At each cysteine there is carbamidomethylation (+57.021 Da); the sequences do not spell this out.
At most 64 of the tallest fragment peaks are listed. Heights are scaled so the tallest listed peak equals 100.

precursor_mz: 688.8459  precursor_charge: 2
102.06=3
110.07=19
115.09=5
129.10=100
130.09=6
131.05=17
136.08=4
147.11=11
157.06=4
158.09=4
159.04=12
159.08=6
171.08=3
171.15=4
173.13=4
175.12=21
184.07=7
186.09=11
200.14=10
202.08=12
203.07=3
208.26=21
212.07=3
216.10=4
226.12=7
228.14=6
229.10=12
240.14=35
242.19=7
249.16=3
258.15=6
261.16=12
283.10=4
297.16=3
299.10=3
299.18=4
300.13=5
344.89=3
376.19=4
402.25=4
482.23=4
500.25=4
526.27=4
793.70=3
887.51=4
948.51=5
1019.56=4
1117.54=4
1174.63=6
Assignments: no assignments
ID: not identified

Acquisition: Source organism: Borreliella burgdorferi. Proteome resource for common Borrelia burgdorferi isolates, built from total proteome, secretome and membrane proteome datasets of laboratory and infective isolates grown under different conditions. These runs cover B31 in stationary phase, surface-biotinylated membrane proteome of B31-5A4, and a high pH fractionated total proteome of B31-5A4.